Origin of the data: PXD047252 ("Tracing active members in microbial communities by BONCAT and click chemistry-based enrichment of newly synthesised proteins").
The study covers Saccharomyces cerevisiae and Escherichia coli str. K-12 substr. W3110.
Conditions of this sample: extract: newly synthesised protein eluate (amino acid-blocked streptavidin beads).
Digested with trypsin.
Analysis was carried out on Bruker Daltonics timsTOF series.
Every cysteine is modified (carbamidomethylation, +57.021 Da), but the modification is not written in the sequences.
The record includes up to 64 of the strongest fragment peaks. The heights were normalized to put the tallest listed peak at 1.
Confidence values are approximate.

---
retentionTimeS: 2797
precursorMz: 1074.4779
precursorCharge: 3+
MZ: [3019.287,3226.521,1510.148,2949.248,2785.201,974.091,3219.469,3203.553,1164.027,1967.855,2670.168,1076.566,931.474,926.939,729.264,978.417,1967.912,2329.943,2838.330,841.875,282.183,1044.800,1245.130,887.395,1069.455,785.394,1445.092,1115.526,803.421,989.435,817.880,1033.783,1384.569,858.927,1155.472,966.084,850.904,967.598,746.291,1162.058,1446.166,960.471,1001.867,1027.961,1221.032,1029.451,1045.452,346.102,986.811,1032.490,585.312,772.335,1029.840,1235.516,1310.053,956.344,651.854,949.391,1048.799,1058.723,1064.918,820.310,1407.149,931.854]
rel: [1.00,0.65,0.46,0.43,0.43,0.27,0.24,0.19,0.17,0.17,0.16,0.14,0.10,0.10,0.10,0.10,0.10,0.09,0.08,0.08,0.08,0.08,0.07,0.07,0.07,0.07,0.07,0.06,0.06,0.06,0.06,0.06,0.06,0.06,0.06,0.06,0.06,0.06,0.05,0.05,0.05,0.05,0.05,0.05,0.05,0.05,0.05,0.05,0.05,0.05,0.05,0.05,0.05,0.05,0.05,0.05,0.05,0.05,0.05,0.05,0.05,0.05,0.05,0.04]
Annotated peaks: b26 at 3019.287 | b26++ at 1510.148 | b24 at 2785.201 | b20++ at 1164.027 | b23 at 2670.168 | b9 at 931.474 | b17 at 1967.912 | b3-H2O at 282.183 | b8-H2O at 785.394 | b8 at 803.421 | b24-NH3++ at 1384.569 | b21++ at 1221.032 | y22++ at 1310.053
Rank 1: VSIDTSSLQYENDDLMRPDFNNDDYAIA
Certainty: good, 90%
Runners-up: none close
Mods: none; Chemical formula: C137H205N35O53S; Explained intensity: 37%; Cleavages seen: 9 of 27; Source protein: Formate acetyltransferase 1 (pflB, P09373); Protein's organism: Escherichia coli; Observed mass: 3220.412 Da; Peptide ends: one end was not made by the enzyme